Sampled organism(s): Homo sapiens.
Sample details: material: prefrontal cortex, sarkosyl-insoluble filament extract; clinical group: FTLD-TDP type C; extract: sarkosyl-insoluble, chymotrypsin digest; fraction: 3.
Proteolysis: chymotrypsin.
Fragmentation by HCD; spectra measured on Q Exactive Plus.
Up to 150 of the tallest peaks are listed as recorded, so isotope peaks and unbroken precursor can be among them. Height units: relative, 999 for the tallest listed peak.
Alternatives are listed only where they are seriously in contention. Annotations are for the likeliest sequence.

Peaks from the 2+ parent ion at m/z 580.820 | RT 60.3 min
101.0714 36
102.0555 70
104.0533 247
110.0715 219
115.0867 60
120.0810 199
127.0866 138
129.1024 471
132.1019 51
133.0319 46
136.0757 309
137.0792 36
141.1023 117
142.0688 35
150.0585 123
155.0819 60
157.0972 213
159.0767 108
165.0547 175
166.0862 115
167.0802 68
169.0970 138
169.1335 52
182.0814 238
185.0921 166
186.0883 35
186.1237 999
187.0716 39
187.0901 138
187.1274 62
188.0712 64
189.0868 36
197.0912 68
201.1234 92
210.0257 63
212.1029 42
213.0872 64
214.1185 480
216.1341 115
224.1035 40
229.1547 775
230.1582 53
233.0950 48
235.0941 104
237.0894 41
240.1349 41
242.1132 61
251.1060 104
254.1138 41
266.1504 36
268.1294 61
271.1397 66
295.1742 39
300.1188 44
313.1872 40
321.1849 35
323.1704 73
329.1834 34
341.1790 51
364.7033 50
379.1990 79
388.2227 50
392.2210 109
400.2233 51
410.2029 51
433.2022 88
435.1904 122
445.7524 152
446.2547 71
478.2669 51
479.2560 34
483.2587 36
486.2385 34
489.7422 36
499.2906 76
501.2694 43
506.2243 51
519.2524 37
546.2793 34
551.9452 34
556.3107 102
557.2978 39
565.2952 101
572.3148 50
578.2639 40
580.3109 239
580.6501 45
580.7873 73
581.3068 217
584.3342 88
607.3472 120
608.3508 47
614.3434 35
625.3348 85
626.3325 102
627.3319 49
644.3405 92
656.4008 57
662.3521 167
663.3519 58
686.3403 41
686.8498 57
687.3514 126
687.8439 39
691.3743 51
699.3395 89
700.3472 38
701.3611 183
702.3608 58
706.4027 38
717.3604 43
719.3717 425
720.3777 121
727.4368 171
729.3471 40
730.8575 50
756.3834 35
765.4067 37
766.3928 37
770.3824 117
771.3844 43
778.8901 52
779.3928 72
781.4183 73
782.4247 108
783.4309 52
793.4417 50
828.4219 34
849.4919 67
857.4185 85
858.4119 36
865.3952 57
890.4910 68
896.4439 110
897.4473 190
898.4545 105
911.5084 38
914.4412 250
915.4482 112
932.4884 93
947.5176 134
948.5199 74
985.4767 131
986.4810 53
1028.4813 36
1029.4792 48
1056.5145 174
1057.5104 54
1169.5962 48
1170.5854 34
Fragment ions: y1 at 132.1019, y2 at 229.1547, y3 at 392.2210, y5 at 607.3472, y7 at 793.4417, y8 at 890.4910, y8++ at 445.7524, y9 at 947.5176, b2 at 214.1185, b3 at 271.1397, b9 at 932.4884, y5-H2O++ at 295.1742, y7-H2O++ at 388.2227, b2-NH3 at 197.0912, b3-NH3 at 254.1138, a2 at 186.1237, internal GPS-H2O at 224.1035, internal GPS at 242.1132, internal VGPS at 341.1790, internal SKY at 379.1990, internal VSKY at 478.2669, internal PSVSK at 499.2906, internal PSVSKY at 662.3521, Imm-Y at 136.0757, Imm-Y isotope at 137.0792, a2 isotope at 187.1274, y2 isotope at 230.1582, y8++ isotope at 446.2547, y5 isotope at 608.3508, internal PSVSKY isotope at 663.3519, y9 isotope at 948.5199
Proposed peptides:
1. NVGPSVSKYPL - 99%
Modifications: none
Theoretical neutral mass: 1159.6237 Da
Cleavages seen: 7 of 10
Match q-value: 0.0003
Species: Homo sapiens
Measured neutral mass: 1159.625 Da
Residues the ladder does not order: N1-V2, S5-V6, S7-K8